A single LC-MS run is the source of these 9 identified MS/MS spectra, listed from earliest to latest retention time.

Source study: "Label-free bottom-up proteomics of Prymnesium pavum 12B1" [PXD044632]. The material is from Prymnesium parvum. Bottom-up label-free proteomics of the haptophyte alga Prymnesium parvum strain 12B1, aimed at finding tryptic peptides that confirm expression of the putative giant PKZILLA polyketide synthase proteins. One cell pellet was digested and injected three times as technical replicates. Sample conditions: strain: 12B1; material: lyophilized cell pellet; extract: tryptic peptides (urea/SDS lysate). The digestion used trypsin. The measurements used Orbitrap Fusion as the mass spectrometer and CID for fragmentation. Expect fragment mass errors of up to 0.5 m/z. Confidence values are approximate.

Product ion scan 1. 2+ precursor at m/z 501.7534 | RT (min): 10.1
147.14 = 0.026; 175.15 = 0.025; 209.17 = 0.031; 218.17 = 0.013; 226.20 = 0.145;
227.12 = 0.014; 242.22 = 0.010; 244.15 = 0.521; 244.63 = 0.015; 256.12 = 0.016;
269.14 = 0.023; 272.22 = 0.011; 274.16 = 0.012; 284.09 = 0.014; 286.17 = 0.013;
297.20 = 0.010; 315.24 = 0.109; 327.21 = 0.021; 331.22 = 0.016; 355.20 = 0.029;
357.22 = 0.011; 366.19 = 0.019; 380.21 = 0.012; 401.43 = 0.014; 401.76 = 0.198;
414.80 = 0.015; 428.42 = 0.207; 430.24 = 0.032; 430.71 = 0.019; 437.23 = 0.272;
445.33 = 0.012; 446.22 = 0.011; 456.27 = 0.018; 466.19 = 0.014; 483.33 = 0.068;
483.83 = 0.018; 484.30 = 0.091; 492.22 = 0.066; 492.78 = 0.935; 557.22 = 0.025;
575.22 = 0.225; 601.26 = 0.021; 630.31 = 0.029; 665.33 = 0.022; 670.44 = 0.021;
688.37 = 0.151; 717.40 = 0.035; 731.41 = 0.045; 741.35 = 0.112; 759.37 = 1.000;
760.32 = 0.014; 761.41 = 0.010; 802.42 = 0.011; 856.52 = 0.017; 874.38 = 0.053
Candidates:
1. ERC(cam)EIAPK [near certain]
Molecular formula: C41H71N13O14S
Matched intensity: 79%
Neutral mass: 1001.492 Da
Ions assigned:
y1	147.14
y2-H2O	226.20
y2	244.15
b2-NH3	269.14
y3	315.24
y4 or y7-H2O^2	428.42
y7^2	437.23
p-H2O^2	492.78
b4-H2O	557.22
b4	575.22
b5-H2O	670.44
b5	688.37
y6	717.40
a6	731.41
b6-H2O	741.35
b6	759.37
b6+i	760.32

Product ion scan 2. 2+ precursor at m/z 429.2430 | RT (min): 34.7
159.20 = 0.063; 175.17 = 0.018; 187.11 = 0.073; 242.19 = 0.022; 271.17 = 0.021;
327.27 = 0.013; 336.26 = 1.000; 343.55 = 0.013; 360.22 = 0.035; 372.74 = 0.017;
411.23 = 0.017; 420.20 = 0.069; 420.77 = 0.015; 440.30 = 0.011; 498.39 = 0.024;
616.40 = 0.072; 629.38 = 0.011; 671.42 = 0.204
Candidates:
1. SVPTLGAGR [very likely]
Molecular formula: C36H64N12O12
Matched intensity: 88%
Neutral mass: 856.471 Da
Ions assigned:
a2	159.20
y1	175.17
b2	187.11
y7^2	336.26
y4	360.22
p-H2O^2	420.20
b5	498.39
y7	671.42

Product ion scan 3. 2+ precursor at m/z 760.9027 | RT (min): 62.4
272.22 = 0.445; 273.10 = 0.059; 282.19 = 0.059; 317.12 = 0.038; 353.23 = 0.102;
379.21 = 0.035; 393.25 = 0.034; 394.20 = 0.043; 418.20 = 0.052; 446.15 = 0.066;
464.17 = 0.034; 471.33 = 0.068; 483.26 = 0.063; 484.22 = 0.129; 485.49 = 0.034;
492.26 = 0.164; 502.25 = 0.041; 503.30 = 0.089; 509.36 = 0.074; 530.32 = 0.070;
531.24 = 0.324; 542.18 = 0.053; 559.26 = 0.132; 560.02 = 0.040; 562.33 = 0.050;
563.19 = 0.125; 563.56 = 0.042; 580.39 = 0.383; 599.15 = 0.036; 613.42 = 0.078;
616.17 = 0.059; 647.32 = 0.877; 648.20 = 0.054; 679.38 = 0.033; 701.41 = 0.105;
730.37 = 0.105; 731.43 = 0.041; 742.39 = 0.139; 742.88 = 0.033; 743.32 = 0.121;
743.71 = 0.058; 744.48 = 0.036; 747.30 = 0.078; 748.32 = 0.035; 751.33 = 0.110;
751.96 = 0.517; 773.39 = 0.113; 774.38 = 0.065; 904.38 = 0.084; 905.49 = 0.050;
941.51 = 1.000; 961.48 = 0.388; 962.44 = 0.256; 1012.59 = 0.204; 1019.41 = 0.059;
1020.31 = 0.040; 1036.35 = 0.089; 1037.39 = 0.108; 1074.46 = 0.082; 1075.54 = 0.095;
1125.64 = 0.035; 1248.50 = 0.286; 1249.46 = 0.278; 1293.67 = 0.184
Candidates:
1. QVPALAPPVSEQER [near certain]
Molecular formula: C66H109N19O22
Matched intensity: 45%
Neutral mass: 1519.791 Da
Ions assigned:
b4-NH3	379.21
y8^2	471.33
b5-NH3	492.26
b5	509.36
b6-H2O	562.33
b6-NH3 or y10^2	563.19
b6	580.39
y12^2	647.32
y6-NH3	730.37
y6-NH3+i	731.43
y6	747.30
y6+i	748.32
p-H2O^2	751.96
y8	941.51
y9	1012.59
y10	1125.64
y12	1293.67

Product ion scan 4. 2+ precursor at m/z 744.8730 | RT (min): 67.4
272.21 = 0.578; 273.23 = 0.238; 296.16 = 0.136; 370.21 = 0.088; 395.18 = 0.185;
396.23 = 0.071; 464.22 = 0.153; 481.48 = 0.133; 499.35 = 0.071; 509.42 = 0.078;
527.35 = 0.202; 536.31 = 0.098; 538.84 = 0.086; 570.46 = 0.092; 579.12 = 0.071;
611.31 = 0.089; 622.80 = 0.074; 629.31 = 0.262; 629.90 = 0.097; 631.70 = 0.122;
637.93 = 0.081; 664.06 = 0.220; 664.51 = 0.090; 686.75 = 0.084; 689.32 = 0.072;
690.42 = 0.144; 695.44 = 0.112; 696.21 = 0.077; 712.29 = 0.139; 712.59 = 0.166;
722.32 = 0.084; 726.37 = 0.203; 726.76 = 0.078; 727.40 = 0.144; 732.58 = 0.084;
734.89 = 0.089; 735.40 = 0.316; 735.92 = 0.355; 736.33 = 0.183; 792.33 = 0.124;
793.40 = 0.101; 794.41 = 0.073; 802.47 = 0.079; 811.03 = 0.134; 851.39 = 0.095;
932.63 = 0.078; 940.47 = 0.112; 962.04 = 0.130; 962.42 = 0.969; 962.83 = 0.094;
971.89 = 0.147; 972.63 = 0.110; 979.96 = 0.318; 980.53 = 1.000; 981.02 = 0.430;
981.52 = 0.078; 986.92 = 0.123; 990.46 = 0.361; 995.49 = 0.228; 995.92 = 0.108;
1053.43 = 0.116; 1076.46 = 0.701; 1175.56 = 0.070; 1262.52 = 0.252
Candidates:
1. LISVNPNSAEASMR [very likely]
Molecular formula: C61H105N19O22S
Matched intensity: 30%
Neutral mass: 1487.731 Da
Ions assigned:
b3-H2O	296.16
b4-H2O	395.18
y4	464.22
a5	499.35
b5-H2O	509.42
b5	527.35
y10^2	538.84
y12-H2O^2	622.80
y12^2	631.70
p-H2O^2	735.92
y9	962.42
y10	1076.46
y11	1175.56
y12	1262.52

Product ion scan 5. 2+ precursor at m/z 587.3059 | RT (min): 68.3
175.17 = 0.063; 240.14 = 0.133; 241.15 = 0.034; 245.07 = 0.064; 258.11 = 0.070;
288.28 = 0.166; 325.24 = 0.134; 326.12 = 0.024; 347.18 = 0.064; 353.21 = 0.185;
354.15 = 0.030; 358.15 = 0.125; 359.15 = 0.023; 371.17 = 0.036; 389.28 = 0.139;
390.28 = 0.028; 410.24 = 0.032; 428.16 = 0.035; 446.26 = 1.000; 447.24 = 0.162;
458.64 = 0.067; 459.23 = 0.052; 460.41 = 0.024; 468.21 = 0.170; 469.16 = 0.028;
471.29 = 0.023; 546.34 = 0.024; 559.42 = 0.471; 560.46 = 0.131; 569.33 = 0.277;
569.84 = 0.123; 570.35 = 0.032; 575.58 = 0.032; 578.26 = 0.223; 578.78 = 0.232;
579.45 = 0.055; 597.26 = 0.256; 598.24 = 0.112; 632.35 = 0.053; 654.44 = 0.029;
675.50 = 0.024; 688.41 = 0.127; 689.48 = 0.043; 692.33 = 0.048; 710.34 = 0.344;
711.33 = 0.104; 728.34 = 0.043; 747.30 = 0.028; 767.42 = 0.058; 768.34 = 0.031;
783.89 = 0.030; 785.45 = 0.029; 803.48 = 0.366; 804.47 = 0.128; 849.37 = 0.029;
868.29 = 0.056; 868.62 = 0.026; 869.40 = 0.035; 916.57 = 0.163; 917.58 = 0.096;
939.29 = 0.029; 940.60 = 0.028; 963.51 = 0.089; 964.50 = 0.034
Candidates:
1. EQIDELGTLR [near certain]
Molecular formula: C49H84N14O19
Matched intensity: 66%
Neutral mass: 1172.597 Da
Ions assigned:
y1	175.17
b2-H2O	240.14
b2	258.11
y2	288.28
b3-H2O	353.21
b3	371.17
y3	389.28
y3+i	390.28
y4	446.26
y4+i	447.24
b4-H2O	468.21
y5	559.42
y5+i	560.46
p-H2O^2	578.26
b5-H2O	597.26
y6	688.41
y6+i	689.48
b6-H2O	710.34
b6	728.34
b7-H2O	767.42
y7	803.48
y7+i	804.47
y8	916.57
y8+i	917.58

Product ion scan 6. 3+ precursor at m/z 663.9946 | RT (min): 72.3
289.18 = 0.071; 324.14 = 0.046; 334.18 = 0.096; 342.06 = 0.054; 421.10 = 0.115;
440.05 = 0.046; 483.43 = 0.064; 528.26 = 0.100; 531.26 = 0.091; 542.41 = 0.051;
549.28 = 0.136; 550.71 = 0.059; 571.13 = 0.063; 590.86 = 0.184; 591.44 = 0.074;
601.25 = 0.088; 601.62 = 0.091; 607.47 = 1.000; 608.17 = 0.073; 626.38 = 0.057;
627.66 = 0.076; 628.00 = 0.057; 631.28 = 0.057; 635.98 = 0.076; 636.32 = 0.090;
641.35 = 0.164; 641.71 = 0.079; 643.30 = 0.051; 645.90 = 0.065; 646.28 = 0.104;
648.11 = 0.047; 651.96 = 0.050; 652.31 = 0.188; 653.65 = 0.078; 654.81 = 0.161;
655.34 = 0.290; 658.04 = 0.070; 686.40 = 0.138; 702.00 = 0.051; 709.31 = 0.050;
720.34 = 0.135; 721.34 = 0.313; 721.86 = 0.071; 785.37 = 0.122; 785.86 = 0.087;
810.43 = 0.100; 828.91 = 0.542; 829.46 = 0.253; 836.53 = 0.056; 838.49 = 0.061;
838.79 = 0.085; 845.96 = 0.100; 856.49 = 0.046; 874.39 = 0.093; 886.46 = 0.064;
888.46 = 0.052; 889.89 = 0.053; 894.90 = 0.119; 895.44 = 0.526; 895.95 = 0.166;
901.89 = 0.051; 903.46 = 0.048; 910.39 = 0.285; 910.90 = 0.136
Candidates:
1. GLYSQC(cam)TPHLLSSNSGLR [very likely]
Molecular formula: C84H136N26O28S
Matched intensity: 44%
Neutral mass: 1988.962 Da
Ions assigned:
b3	334.18
b4	421.10
y5-H2O	528.26
b5-H2O	531.26
y10^2	542.41
b5	549.28
y11^2	590.86
y16^3	607.47
b11^2	635.98
y12^2	641.35
b6	709.31
y7	720.34
y13^2	721.34
y14^2	785.37
b7	810.43
y15^2	828.91
y16^2	910.39

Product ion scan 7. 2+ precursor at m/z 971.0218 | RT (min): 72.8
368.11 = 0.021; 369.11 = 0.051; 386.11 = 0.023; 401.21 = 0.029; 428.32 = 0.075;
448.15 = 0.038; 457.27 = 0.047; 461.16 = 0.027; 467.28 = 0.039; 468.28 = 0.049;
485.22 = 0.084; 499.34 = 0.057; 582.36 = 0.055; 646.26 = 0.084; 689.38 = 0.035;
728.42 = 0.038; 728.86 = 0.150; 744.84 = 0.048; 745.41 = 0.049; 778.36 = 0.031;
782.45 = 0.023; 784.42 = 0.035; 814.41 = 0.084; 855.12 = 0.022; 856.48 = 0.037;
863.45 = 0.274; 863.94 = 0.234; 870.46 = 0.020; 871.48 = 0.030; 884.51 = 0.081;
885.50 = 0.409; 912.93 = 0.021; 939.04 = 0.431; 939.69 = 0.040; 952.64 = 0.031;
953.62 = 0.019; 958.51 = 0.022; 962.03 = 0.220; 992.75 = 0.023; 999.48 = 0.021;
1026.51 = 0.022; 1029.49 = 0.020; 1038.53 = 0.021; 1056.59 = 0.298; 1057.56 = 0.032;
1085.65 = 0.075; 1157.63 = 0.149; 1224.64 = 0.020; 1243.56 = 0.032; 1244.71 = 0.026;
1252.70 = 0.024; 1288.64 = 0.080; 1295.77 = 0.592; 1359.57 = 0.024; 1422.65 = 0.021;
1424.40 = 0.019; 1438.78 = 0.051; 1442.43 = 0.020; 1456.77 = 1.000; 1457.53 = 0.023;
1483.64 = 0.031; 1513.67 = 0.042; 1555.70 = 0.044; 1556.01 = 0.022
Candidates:
1. VVDM(ox)GKPISIPVGEGTLGR [near certain]
Molecular formula: C84H145N23O27S
Matched intensity: 42%
Neutral mass: 1940.029 Da
Ions assigned:
y4-H2O	428.32
b4	461.16
y5-H2O	485.22
b6	646.26
y7	689.38
y16^2	814.41
b8	856.48
y17-H2O^2 or y17-NH3^2	863.45
y9	885.50
p-H2O^2	962.03
b10-H2O	1038.53
b10	1056.59
b10+i	1057.56
y11	1085.65
b12	1252.70
y13	1295.77
b14	1438.78

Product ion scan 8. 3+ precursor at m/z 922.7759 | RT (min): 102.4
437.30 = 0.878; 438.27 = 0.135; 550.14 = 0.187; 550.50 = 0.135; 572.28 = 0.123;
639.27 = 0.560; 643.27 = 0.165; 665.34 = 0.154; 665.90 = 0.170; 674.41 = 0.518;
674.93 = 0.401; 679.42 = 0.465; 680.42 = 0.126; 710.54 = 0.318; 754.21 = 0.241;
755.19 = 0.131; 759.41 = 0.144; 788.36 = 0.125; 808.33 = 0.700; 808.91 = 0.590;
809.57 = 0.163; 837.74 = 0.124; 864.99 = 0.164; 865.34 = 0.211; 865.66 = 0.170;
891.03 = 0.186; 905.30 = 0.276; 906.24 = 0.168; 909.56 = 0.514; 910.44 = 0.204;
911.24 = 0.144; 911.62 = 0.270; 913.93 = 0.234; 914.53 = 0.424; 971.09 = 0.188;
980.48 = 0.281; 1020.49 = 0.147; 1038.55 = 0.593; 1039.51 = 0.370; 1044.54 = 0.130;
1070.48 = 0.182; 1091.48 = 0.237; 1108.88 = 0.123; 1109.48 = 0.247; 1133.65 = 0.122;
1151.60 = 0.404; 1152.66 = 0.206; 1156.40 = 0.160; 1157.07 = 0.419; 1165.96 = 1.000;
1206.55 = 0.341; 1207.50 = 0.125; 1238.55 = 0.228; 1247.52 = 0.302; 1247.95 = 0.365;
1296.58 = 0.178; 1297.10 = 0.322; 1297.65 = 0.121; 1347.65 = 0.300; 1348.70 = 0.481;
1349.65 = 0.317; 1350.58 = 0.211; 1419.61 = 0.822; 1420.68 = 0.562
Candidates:
1. TVAAQHGFEEYDAPVLETEELYVR [near certain]
Molecular formula: C124H184N30O42
Matched intensity: 59%
Neutral mass: 2765.306 Da
Ions assigned:
y3	437.30
y3+i	438.27
y4	550.14
b7	665.34
b12^2	674.93
y5	679.42
y5+i	680.42
y6 or b15^2	808.33
b16^2	865.34
y7	909.56
y7+i	910.44
y15^2	913.93
b18-H2O^2	971.09
y8-H2O	1020.49
y8	1038.55
y8+i	1039.51
b19^2	1044.54
b10	1070.48
b20^2	1109.48
y9-H2O	1133.65
y9	1151.60
y9+i	1152.66
b21^2	1165.96
b22^2	1247.52
y21^2	1247.95
b23^2	1297.10
y11	1347.65
b12	1348.70
b12+i	1349.65
b13	1419.61
b13+i	1420.68

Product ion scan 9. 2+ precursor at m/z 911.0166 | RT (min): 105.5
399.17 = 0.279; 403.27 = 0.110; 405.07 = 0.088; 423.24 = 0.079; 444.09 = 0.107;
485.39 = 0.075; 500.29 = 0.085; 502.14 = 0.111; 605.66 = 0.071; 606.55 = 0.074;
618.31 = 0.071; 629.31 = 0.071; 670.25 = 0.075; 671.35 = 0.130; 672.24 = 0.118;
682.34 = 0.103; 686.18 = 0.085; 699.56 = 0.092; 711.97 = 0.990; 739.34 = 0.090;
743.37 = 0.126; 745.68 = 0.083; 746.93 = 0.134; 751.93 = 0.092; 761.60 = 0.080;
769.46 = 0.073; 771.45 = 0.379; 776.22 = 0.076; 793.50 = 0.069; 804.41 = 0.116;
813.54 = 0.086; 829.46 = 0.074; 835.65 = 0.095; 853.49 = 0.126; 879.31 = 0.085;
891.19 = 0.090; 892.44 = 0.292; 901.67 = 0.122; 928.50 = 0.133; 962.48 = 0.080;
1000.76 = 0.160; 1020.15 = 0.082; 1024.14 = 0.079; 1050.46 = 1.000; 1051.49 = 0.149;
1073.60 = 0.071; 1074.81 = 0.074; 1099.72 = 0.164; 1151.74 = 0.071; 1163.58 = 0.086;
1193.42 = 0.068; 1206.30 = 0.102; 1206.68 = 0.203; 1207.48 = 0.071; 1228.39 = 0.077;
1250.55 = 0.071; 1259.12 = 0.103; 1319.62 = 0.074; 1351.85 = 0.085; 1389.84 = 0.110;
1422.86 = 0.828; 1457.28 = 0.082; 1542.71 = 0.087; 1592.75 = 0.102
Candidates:
1. APTEPPEVVAALTLATLK [very likely]
Molecular formula: C83H141N19O26
Matched intensity: 31%
Neutral mass: 1820.019 Da
Ions assigned:
b4	399.17
y14^2	711.97
a8	793.50
b8-NH3	804.41
y8-NH3	813.54
y9	901.67
y10	1000.76
y11	1099.72
b14	1389.84
y14	1422.86